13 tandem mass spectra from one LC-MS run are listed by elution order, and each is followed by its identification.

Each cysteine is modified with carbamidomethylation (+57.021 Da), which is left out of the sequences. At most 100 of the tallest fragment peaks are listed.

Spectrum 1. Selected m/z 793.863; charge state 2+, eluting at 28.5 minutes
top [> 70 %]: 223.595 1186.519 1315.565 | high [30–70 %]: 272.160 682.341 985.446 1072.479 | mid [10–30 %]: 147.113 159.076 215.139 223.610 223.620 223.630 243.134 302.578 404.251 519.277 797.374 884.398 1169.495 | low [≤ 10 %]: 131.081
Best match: SAIENSTSDYDKEK
Certainty: secure
Modified residues: none
Share of listed intensity explained: 71%
Stretches of unproven order: S1-A2, K12-E13
Fragment assignments: y1 (147.11); y3 (404.25); y4 (519.28); y5 (682.34); y6 (797.37); y7 (884.40); y8 (985.45); y9 (1072.48); y10 (1186.52); y11 (1315.57); b2 (159.08); b3 (272.16); y10-NH3 (1169.50); a2 (131.08); int(IE-CO) (215.14); int(IE) (243.13)

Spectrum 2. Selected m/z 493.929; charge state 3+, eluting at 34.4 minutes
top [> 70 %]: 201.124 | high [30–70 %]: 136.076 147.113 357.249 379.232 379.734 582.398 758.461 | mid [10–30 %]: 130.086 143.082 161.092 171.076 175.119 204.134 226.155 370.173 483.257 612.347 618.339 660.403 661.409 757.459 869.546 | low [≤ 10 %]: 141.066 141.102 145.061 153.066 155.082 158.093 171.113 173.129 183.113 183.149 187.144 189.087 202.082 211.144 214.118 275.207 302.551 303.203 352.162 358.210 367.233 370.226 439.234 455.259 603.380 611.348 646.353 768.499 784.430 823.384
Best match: TSTSSM(ox)TSVPKPLK
Certainty: probable
Modified residues: oxidation on M6
Share of listed intensity explained: 28%
Stretches of unproven order: T1-S2, T3-M6, S8-V9, P10-K11, P12-L13
Fragment assignments: y1 (147.11); y3 (357.25); y5 (582.40); y7 (768.50); y8 (869.55); y12++ (646.35); b2 (189.09); y1-NH3 (130.09); b2-H2O (171.08); a2 (161.09)

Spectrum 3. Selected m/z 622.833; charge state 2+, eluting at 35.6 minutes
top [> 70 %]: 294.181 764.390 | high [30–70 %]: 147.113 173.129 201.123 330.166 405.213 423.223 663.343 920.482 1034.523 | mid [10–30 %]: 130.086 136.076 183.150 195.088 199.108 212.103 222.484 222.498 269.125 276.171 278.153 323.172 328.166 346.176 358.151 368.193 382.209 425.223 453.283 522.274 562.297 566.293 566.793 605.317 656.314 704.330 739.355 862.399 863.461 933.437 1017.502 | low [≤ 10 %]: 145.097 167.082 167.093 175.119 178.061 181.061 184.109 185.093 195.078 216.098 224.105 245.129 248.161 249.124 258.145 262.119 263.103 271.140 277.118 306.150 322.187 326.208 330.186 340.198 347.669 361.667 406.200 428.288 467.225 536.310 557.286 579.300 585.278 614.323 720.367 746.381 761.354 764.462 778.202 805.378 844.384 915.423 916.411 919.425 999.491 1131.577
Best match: LPNGVTTSAQTR
Certainty: secure
Modified residues: none
Share of listed intensity explained: 32%
Stretches of unproven order: S8-T11
Fragment assignments: y1 (175.12); y5 (562.30); y6 (663.34); y7 (764.39); y8 (863.46); y9 (920.48); y10 (1034.52); y11 (1131.58); y11++ (566.29); b4 (382.21); y6-H2O++ (323.17); y7-H2O (746.38); y8-H2O++ (423.22); y10-NH3 (1017.50); y11-H2O++ (557.29); a2 (183.15); p-NH3++ (614.32); int(GVT) (258.15); int(PNG) (269.13); int(NGV) (271.14); int(PNGV) (368.19); y11++ isotope (566.79)

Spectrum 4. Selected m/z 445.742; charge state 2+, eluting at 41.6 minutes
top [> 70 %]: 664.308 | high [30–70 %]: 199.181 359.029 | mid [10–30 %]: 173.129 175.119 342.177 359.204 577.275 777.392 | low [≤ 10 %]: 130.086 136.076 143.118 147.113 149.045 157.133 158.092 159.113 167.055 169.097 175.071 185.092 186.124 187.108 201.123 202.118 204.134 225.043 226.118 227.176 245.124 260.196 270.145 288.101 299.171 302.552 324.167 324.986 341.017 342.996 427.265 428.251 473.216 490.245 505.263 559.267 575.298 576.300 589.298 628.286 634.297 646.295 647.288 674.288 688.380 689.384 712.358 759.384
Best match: LLSSMPSR
Certainty: secure
Modified residues: none
Share of listed intensity explained: 66%
Stretches of unproven order: P6-S7
Fragment assignments: y1 (175.12); y3 (359.20); y4 (490.25); y5 (577.28); y6 (664.31); y7 (777.39); b2 (227.18); y1-NH3 (158.09); y2-NH3 (245.12); y3-NH3 (342.18); y4-NH3 (473.22); y5-H2O (559.27); y6-H2O (646.30); y6-NH3 (647.29); y7-H2O (759.38); a2 (199.18); int(LS-CO) (173.13); int(SS) (175.07); int(PS) (185.09); int(LS) (201.12)

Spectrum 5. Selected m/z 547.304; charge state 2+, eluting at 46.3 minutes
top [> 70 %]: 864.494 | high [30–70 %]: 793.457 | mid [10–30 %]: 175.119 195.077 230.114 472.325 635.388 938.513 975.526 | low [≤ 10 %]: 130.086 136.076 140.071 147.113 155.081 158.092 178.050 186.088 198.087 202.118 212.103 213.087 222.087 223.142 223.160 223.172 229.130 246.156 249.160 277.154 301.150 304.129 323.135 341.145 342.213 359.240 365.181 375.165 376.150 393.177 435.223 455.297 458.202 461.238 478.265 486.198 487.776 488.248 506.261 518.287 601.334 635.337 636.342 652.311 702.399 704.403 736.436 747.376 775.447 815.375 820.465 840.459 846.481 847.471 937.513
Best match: TQAGTYIIAR
Certainty: secure
Modified residues: none
Share of listed intensity explained: 73%
Stretches of unproven order: T1-Q2
Fragment assignments: y1 (175.12); y2 (246.16); y3 (359.24); y4 (472.33); y5 (635.39); y6 (736.44); y7 (793.46); y8 (864.49); b2 (230.11); b3 (301.15); y1-NH3 (158.09); y2-NH3 (229.13); y3-NH3 (342.21); y4-NH3 (455.30); y7-H2O (775.45); y8-H2O (846.48); y8-NH3 (847.47); y9-NH3 (975.53); y9-H2O++ (487.78); b2-H2O (212.10); b2-NH3 (213.09); b4-NH3 (341.15); a2 (202.12); int(YI-CO) (249.16); int(YI) (277.15); int(AGTY) (393.18); int(GTYI) (435.22); Y immonium (136.08)

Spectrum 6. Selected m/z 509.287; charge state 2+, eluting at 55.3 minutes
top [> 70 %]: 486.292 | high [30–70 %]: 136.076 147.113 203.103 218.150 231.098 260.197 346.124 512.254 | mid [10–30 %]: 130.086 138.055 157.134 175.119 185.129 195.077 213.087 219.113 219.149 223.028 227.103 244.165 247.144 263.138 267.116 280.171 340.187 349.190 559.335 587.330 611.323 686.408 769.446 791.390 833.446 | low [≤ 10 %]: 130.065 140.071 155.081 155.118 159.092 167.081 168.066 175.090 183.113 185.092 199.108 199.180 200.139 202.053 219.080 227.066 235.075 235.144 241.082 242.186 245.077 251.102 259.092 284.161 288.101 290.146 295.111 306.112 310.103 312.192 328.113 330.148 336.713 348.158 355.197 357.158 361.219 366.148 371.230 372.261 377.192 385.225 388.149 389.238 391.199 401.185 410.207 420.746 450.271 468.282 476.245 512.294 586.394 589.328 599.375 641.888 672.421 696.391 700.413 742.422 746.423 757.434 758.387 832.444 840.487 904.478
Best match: LAM(ox)SIPEIK
Certainty: secure
Modified residues: oxidation on M3
Share of listed intensity explained: 34%
Stretches of unproven order: none
Fragment assignments: y1 (147.11); y2 (260.20); y3 (389.24); y4 (486.29); y5 (599.38); y6 (686.41); y7 (833.45); y8 (904.48); b2 (185.13); y1-NH3 (130.09); y2-H2O (242.19); y3-H2O (371.23); y4-H2O (468.28); y7-CH4SO (769.45); y8-CH4SO (840.49); b4-CH4SO (355.20); b4-H2O (401.19); b6-H2O (611.32); a2 (157.13); int(AM(ox)S-H2O) (288.10); int(AM(ox)S) (306.11); int(M(ox)SI-H2O) (330.15); int(IPE) (340.19); int(M(ox)SI) (348.16)

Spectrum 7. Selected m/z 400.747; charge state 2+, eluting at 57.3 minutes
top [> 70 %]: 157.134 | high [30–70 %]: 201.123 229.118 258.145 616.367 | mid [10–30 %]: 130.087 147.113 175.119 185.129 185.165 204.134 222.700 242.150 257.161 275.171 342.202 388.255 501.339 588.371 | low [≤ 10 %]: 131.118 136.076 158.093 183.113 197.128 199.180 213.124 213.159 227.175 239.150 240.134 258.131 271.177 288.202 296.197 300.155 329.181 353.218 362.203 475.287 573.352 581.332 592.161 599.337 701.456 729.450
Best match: ALDLLQK
Certainty: secure
Modified residues: none
Share of listed intensity explained: 76%
Stretches of unproven order: none
Fragment assignments: y1 (147.11); y2 (275.17); y3 (388.26); y4 (501.34); y5 (616.37); y6 (729.45); b2 (185.13); b3 (300.16); y1-NH3 (130.09); y2-H2O (257.16); y2-NH3 (258.15); y5-NH3 (599.34); a2 (157.13); int(LL-CO) (199.18); int(LD-CO) (201.12); int(LL) (227.18); int(LD) (229.12); int(LQ) (242.15); int(LDL) (342.20)
Looks chimeric with: VLLLSAGK (2+, m/z 400.77): y2 (204.13); b2 (213.16); y4 (362.20); y5 (475.29); y6 (588.37); y7 (701.46)

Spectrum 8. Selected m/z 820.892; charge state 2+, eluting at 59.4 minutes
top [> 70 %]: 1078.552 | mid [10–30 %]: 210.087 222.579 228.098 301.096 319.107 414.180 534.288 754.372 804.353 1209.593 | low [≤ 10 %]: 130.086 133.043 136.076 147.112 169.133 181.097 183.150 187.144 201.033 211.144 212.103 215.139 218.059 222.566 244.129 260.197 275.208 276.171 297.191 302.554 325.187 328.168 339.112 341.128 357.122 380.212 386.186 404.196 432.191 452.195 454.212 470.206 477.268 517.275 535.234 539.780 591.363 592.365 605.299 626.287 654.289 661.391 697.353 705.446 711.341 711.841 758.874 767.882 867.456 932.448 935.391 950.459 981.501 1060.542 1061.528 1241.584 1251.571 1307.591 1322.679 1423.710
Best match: GCTLMPNIGYGSDKK
Certainty: secure
Modified residues: only the fixed ones
Share of listed intensity explained: 63%
Stretches of unproven order: G1-C2, S12-D13
Fragment assignments: y1 (147.11); y2 (275.21); y4 (477.27); y5 (534.29); y6 (697.35); y7 (754.37); y8 (867.46); y9 (981.50); y10 (1078.55); y10++ (539.78); y11 (1209.59); y11++ (605.30); y12 (1322.68); b2 (218.06); b3 (319.11); b4 (432.19); y1-NH3 (130.09); y10-H2O (1060.54); y10-NH3 (1061.53); b3-H2O (301.10); b4-H2O (414.18); a4 (404.20); int(TL-CO) (187.14); int(PN) (212.10); int(TL) (215.14); int(DK) (244.13); int(PNI) (325.19); C(cam) immonium (133.04); Y immonium (136.08)

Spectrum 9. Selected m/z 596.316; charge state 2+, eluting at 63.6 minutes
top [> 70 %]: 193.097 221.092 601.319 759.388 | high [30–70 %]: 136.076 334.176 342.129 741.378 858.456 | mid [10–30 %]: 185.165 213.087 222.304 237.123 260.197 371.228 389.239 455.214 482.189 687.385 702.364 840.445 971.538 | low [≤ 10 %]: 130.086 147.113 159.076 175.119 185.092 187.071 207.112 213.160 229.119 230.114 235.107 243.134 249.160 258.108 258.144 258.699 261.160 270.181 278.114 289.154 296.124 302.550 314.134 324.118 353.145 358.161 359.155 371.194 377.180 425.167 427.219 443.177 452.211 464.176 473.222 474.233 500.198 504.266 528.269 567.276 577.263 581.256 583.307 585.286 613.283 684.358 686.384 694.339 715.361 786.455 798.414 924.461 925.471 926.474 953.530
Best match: GYLVGTPDELK
Certainty: secure
Modified residues: none
Share of listed intensity explained: 82%
Stretches of unproven order: G1-Y2
Fragment assignments: y1 (147.11); y2 (260.20); y3 (389.24); y4 (504.27); y5 (601.32); y6 (702.36); y7 (759.39); y8 (858.46); y9 (971.54); b2 (221.09); b3 (334.18); y1-NH3 (130.09); y3-H2O (371.23); y5-H2O (583.31); y6-H2O (684.36); y7-H2O (741.38); y7-H2O++ (371.19); y8-H2O (840.45); y9-H2O (953.53); a2 (193.10); int(GT) (159.08); int(PD-CO) (185.09); int(LV-CO) (185.17); int(PD) (213.09); int(LV) (213.16); int(EL) (243.13); int(VGT) (258.14); int(LVG) (270.18); int(TPD-H2O) (296.12); int(TPD) (314.13); int(PDE-H2O) (324.12); int(PDE) (342.13); int(DEL) (358.16); int(TPDE) (443.18); int(PDEL) (455.21); Y immonium (136.08)

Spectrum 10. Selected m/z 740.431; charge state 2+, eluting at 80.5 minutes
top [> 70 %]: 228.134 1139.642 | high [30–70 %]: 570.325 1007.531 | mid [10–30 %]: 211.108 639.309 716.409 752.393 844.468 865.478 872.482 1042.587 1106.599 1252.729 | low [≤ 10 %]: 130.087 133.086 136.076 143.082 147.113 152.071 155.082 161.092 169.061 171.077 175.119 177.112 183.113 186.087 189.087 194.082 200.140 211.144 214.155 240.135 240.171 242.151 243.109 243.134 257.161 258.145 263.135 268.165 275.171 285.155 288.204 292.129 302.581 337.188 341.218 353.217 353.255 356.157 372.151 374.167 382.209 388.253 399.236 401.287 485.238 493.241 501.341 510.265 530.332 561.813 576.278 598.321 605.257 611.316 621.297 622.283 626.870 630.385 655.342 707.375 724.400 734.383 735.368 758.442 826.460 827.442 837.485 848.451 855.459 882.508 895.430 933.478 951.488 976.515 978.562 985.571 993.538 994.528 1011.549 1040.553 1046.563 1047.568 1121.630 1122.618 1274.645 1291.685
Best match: VQLPGLNQELLQK
Certainty: secure
Modified residues: none
Share of listed intensity explained: 60%
Stretches of unproven order: V1-Q2
Fragment assignments: y1 (147.11); y2 (275.17); y3 (388.25); y4 (501.34); y5 (630.39); y6 (758.44); y7 (872.48); y8 (985.57); y9 (1042.59); y10 (1139.64); y10++ (570.33); y11 (1252.73); y11++ (626.87); b2 (228.13); b3 (341.22); y1-NH3 (130.09); y2-H2O (257.16); y2-NH3 (258.15); y7-NH3 (855.46); y10-H2O (1121.63); y10-NH3 (1122.62); y10-NH3++ (561.81); b2-NH3 (211.11); a2 (200.14); int(PG) (155.08); int(LP) (211.14); int(QL-CO) (214.16); int(QL) (242.15); int(NQ) (243.11); int(EL) (243.13); int(LPG) (268.17); int(GLN) (285.16); int(NQE) (372.15); int(PGLN) (382.21); int(LNQE) (485.24); int(PGLNQ) (510.27); int(PGLNQE) (639.31)

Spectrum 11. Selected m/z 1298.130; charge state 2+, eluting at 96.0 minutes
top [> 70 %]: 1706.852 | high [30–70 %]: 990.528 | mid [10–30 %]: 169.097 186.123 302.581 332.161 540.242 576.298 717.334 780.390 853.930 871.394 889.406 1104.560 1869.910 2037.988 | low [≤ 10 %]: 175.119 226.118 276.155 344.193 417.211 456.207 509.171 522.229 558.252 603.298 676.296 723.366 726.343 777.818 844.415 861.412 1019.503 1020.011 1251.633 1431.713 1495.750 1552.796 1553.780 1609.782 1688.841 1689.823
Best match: GLGGSGEPAYPGGPFFNPLGFGKDEK
Certainty: secure
Modified residues: none
Share of listed intensity explained: 82%
Stretches of unproven order: G1-E7, P8-A9, P14-F15, P18-L19, G22-D24, E25-K26
Fragment assignments: y2 (276.16); y5 (576.30); y6 (723.37); y7 (780.39); y9 (990.53); y10 (1104.56); y11 (1251.63); y13 (1495.75); y14 (1552.80); y15 (1609.78); y16 (1706.85); y16++ (853.93); y17 (1869.91); y19 (2037.99); y19++ (1019.50); b7 (558.25); b9 (726.34); b10 (889.41); y16-H2O (1688.84); y16-NH3 (1689.82); b7-H2O (540.24); b10-H2O (871.39); a10 (861.41); int(PA) (169.10); int(GK) (186.12); int(PAY) (332.16); y19++ isotope (1020.01)

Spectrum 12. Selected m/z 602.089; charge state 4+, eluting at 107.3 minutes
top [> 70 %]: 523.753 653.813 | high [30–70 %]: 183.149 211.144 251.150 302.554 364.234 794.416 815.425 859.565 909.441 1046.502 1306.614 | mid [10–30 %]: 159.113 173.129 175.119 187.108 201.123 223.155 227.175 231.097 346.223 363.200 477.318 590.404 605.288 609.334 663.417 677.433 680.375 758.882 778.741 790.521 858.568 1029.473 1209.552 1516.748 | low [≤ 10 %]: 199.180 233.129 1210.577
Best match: VSLLLHLLPLPYHDNAFVTSR
Certainty: secure
Modified residues: none
Share of listed intensity explained: 82%
Stretches of unproven order: V1-S2, L3-H6, P9-L10, F17-V18, T19-S20
Fragment assignments: y1 (175.12); y3 (363.20); y5 (609.33); y6 (680.38); y7 (794.42); y8 (909.44); y9 (1046.50); y9++ (523.75); y10 (1209.55); y10++ (605.29); y11 (1306.61); y11++ (653.81); y13 (1516.75); y13++ (758.88); y14++ (815.43); b2 (187.11); b6 (663.42); y9-NH3 (1029.47); a2 (159.11); int(SL-CO) (173.13); int(LP-CO) (183.15); int(LL-CO) (199.18); int(SL) (201.12); int(LP) (211.14); int(LH-CO) (223.16); int(LL) (227.18); int(LH) (251.15); int(LLH) (364.23); int(LLLH) (477.32)

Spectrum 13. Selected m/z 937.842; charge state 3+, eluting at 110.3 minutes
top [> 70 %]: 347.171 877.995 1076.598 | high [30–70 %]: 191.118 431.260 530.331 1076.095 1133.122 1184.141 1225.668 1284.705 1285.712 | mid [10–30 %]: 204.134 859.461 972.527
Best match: FAQVTNPAIDPLREGLVMSLEVNIGK
Certainty: probable
Modified residues: none
Share of listed intensity explained: 71%
Stretches of unproven order: F1-Q3, V4-T5, P7-D10, P11-E21, N23-I24, G25-K26
Fragment assignments: y2 (204.13); y4 (431.26); y5 (530.33); y16++ (878.00); y20++ (1076.10); y21++ (1133.12); b3 (347.17); a2 (191.12); y20++ isotope (1076.60)

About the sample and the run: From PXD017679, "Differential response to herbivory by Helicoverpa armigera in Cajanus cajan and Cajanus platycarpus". organism=Cajanus cajan. Leaf proteomes of pod borer susceptible Cajanus cajan and resistant wild relative Cajanus platycarpus are compared after Helicoverpa armigera herbivory. The design likely includes control and herbivore-fed leaves at time points such as 96 h. Sample conditions: material: leaf. For digestion, trypsin was used. Acquisition instrument: Q Exactive HF.